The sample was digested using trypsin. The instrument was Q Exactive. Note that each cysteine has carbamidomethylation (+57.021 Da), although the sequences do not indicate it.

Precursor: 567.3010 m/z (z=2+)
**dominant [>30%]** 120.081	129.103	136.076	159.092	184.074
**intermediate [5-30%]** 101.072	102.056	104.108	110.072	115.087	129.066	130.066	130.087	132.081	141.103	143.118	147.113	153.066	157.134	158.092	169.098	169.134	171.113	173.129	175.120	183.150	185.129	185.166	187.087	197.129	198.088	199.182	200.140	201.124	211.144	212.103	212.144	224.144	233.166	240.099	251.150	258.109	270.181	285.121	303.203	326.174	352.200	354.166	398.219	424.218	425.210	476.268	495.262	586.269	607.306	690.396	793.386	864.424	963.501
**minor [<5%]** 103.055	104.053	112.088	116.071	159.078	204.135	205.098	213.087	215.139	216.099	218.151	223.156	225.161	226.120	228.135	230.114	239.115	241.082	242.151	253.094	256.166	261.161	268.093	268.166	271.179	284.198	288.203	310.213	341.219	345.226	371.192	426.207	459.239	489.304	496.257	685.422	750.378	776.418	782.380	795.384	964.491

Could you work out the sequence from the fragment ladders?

The neutral mass is 1132.587 Da for the 2+ precursor at m/z 567.3010.

y ladder as read from the C-terminus, with water plus a proton (19.018) as the base:
y1 175.120: +156.102 = R
y2 288.203: +113.083 = L/I
y3 345.226: +57.023 = G
y4 476.268: +131.042 = M
y5 607.306: +131.038 = M
y6 793.386: +186.080 = W
y7 864.424: +71.038 = A
y8 963.501: +99.077 = V
Taking the last y ion from MH+ leaves 170.09 = a gap that may be A + V, or G + L/I (this step gives no order)

Starting from a proton (1.007), the b series reads from the N-terminus:
b2 171.113: +170.106 = a gap that may be A + V, or G + L/I (this step gives no order)
b3 270.181: +99.068 = V
b4 341.219: +71.038 = A

The steps fix (170.106 Da)VAWMMGLR, where a mass stands for residues that they leave open. Leu and Ile weigh the same, so both are written L.

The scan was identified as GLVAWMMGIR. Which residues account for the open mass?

- GL: calculated 170.106, observed 170.106
Its calculated mass is 1132.589 Da, and the precursor gives 1132.587.

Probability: 0.99
Peak labels: 175.120 -> y1 | 288.203 -> y2 | 345.226 -> y3 | 476.268 -> y4 | 607.306 -> y5 | 793.386 -> y6 | 864.424 -> y7 | 963.501 -> y8 | 171.113 -> b2 | 270.181 -> b3 | 341.219 -> b4 | 158.092 -> y1-NH3 | 271.179 -> y2-NH3 | 459.239 -> y4-NH3 | 143.118 -> a2 | 284.198 -> LVA internal | 104.053 -> immonium M | 112.088 -> immonium R-NH3 | 159.092 -> immonium W